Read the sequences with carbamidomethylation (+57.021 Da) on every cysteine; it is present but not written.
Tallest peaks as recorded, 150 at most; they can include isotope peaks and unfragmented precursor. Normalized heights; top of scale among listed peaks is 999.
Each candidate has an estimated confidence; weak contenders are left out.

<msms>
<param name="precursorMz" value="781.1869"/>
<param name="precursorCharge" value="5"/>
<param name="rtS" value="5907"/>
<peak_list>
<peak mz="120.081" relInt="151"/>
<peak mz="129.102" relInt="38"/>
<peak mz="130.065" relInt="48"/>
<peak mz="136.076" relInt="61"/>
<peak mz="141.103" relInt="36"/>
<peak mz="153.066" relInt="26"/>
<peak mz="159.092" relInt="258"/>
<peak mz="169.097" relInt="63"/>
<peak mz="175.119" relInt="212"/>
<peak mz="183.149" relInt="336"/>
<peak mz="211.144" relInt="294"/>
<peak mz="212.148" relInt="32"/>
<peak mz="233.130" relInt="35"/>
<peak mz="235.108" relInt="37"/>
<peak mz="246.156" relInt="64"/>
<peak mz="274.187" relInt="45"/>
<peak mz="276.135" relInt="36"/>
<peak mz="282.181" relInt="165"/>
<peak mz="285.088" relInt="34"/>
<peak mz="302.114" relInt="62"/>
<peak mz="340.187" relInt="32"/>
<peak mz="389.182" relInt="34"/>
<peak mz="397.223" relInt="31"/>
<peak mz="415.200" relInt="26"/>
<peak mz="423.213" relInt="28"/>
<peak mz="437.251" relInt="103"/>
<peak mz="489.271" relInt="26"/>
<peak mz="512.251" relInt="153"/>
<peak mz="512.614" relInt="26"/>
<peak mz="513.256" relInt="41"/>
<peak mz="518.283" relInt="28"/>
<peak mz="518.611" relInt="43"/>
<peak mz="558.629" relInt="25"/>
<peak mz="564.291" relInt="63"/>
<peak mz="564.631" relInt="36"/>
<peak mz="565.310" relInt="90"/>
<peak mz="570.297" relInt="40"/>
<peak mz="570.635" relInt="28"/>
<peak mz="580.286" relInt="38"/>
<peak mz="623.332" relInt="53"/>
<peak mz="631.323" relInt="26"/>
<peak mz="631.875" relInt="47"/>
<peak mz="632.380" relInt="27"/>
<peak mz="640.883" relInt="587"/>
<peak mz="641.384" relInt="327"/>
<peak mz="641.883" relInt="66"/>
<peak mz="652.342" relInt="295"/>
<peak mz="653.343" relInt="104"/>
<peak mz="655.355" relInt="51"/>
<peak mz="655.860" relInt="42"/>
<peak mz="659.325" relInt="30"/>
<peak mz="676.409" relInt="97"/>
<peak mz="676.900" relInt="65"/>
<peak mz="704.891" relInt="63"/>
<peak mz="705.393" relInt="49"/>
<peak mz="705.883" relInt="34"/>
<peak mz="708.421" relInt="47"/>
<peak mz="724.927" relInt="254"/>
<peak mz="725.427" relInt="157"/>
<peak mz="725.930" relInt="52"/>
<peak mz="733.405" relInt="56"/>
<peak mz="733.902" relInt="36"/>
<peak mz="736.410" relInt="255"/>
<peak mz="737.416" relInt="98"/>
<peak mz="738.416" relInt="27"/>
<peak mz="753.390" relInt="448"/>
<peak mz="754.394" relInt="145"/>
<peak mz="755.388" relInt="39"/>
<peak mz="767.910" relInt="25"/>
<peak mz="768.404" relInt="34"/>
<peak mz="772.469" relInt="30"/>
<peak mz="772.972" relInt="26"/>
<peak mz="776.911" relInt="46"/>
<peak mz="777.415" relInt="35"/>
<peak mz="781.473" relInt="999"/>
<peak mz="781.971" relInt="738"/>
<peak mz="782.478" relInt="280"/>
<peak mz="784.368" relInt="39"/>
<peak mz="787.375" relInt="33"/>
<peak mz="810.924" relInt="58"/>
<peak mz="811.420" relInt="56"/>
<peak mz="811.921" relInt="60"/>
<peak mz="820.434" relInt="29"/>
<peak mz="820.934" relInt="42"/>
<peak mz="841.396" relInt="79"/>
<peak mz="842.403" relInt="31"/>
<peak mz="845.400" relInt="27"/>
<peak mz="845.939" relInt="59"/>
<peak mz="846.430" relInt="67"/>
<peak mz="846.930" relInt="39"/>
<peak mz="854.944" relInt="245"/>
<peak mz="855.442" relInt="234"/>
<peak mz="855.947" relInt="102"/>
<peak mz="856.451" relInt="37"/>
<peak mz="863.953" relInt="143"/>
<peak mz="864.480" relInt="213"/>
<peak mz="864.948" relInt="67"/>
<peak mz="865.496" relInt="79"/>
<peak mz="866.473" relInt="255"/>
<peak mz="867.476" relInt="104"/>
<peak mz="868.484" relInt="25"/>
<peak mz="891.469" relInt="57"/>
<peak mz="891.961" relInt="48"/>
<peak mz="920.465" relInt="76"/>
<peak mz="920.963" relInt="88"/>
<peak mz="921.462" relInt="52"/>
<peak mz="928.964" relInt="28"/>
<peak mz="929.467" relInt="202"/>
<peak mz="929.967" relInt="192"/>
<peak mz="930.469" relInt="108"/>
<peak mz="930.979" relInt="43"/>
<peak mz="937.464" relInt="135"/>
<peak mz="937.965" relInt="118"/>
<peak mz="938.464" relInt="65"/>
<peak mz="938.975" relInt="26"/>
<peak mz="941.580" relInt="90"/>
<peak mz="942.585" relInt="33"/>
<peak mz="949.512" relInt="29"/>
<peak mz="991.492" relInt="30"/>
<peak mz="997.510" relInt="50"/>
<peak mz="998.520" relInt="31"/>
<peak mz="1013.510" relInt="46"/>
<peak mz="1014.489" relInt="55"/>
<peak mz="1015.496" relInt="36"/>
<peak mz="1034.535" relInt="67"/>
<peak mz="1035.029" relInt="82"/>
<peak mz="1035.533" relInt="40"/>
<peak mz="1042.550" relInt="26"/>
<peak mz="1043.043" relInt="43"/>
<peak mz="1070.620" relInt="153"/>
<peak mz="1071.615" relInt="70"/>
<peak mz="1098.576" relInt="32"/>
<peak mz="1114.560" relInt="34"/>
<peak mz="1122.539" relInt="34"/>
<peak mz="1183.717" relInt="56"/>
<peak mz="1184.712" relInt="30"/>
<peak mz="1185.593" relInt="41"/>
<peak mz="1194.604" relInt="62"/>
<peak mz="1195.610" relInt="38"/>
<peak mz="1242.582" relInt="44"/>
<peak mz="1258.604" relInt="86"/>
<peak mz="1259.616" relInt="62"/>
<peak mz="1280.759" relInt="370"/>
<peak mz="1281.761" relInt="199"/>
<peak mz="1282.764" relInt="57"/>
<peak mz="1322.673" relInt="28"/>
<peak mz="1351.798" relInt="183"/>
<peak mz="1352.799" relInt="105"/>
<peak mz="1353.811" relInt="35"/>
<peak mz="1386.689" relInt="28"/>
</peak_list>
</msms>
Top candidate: REHSLIKPYQGVGSSSMPLWDFQGSTM(ox)LTSQYVR 98%
Chemical formula: C172H265N47O53S2 | Monoisotopic mass: 3900.8927 Da | Error: +1.4 ppm | Protein: Vesicular integral-membrane protein VIP36 (LMAN2, Q12907) | Position in protein: 56-89 | Species: Homo sapiens | Residues the ladder does not order: R1-H3, S4-L5, K7-G11, P18-L19, W20-F22, G24-S25
Explained peaks: [(175.119, "y1"), (274.187, "y2"), (437.251, "y3"), (565.310, "y4"), (652.342, "y5"), (753.390, "y6"), (866.473, "y7"), (1013.510, "y8"), (1114.560, "y9"), (1258.604, "y11"), (1386.689, "y12"), (423.213, "b3"), (623.332, "b5"), (736.410, "b6"), (655.355, "b11²⁺"), (704.891, "b12²⁺"), (733.405, "b13²⁺"), (489.271, "b13³⁺"), (776.911, "b14²⁺"), (518.283, "b14³⁺"), (820.434, "b15²⁺"), (863.953, "b16²⁺"), (929.467, "b17²⁺"), (1034.535, "b19²⁺"), (1322.673, "b23²⁺"), (949.512, "y8-CH4SO"), (1014.489, "y17-NH3²⁺"), (767.910, "b14-H2O²⁺"), (768.404, "b14-NH3²⁺"), (854.944, "b16-H2O²⁺"), (920.465, "b17-H2O²⁺"), (708.421, "a6"), (183.149, "PL-CO internal"), (211.144, "PL internal"), (276.135, "FQ internal"), (302.114, "WD internal"), (389.182, "PYQ internal"), (397.223, "PLW internal"), (415.200, "LWD internal"), (512.251, "PLWD internal"), (659.325, "PLWDF internal"), (787.375, "PLWDFQ internal"), (120.081, "immonium F"), (136.076, "immonium Y"), (159.092, "immonium W"), (212.148, "PL internal isotope"), (513.256, "PLWD internal isotope"), (653.343, "y5 isotope"), (655.860, "b11²⁺ isotope"), (705.393, "b12²⁺ isotope"), (733.902, "b13²⁺ isotope"), (737.416, "b6 isotope"), (738.416, "b6 2nd isotope"), (754.394, "y6 isotope"), (777.415, "b14²⁺ isotope"), (820.934, "b15²⁺ isotope"), (855.442, "b16-H2O²⁺ isotope"), (855.947, "b16-H2O²⁺ 2nd isotope"), (856.451, "b16-H2O²⁺ 3rd isotope"), (867.476, "y7 isotope"), (868.484, "y7 2nd isotope"), (920.963, "b17-H2O²⁺ isotope"), (921.462, "b17-H2O²⁺ 2nd isotope"), (929.967, "b17²⁺ isotope"), (930.469, "b17²⁺ 2nd isotope"), (1035.029, "b19²⁺ isotope"), (1035.533, "b19²⁺ 2nd isotope"), (1259.616, "y11 isotope")]

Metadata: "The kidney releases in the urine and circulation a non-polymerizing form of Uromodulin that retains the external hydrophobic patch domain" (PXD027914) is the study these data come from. Species of origin: Homo sapiens. The sample: material: urine; method: Orbitrap Exploris 480, FAIMS 3 compensation voltages, 180 min gradient. The enzyme used for digestion was trypsin. Fragmentation was carried out by HCD.